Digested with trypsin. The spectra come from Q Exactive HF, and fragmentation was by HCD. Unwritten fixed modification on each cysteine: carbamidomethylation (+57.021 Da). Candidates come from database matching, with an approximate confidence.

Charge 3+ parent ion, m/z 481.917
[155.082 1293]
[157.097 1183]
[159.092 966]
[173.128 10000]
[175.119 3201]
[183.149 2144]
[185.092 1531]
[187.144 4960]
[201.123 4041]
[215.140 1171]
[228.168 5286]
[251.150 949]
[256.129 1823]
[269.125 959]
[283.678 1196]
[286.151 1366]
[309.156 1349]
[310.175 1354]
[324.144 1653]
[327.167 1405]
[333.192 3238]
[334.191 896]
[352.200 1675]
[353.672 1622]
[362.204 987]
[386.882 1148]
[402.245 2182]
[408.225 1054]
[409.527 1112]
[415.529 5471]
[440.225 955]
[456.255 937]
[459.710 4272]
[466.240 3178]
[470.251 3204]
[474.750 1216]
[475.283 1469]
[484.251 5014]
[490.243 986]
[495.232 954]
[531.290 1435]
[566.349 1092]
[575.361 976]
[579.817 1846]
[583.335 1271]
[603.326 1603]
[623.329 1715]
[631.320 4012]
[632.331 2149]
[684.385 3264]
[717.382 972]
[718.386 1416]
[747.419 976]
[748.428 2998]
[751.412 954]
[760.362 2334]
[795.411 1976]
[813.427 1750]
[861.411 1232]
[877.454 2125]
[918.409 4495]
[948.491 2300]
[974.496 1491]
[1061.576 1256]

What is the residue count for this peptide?
It has 11 residues.

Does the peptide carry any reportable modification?
No, none to report.

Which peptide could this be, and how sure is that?
ERPTFETLHWK
Confidence in the match: 99%

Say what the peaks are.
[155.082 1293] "n/a"
[157.097 1183] "n/a"
[159.092 966] "imm(W)"
[173.128 10000] "n/a"
[175.119 3201] "n/a"
[183.149 2144] "n/a"
[185.092 1531] "n/a"
[187.144 4960] "n/a"
[201.123 4041] "n/a"
[215.140 1171] "n/a"
[228.168 5286] "n/a"
[251.150 949] "n/a"
[256.129 1823] "n/a"
[269.125 959] "b(2)-NH3"
[283.678 1196] "n/a"
[286.151 1366] "b(2)"
[309.156 1349] "n/a"
[310.175 1354] "n/a"
[324.144 1653] "n/a"
[327.167 1405] "n/a"
[333.192 3238] "y(2)"
[334.191 896] "n/a"
[352.200 1675] "internal TLH"
[353.672 1622] "n/a"
[362.204 987] "n/a"
[386.882 1148] "n/a"
[402.245 2182] "n/a"
[408.225 1054] "n/a"
[409.527 1112] "n/a"
[415.529 5471] "n/a"
[440.225 955] "n/a"
[456.255 937] "a(4)"
[459.710 4272] "n/a"
[466.240 3178] "b(4)-H2O"
[470.251 3204] "y(3)"
[474.750 1216] "n/a"
[475.283 1469] "n/a"
[484.251 5014] "b(4)"
[490.243 986] "n/a"
[495.232 954] "n/a"
[531.290 1435] "n/a"
[566.349 1092] "n/a"
[575.361 976] "n/a"
[579.817 1846] "n/a"
[583.335 1271] "y(4)"
[603.326 1603] "a(5)"
[623.329 1715] "n/a"
[631.320 4012] "b(5)"
[632.331 2149] "n/a"
[684.385 3264] "y(5)"
[717.382 972] "n/a"
[718.386 1416] "n/a"
[747.419 976] "n/a"
[748.428 2998] "n/a"
[751.412 954] "n/a"
[760.362 2334] "b(6)"
[795.411 1976] "y(6)-H2O"
[813.427 1750] "y(6)"
[861.411 1232] "b(7)"
[877.454 2125] "n/a"
[918.409 4495] "n/a"
[948.491 2300] "n/a"
[974.496 1491] "b(8)"
[1061.576 1256] "n/a"

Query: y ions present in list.
y2, y3, y4, y5 and y6.

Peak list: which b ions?
b2, b4, b5, b6, b7 and b8.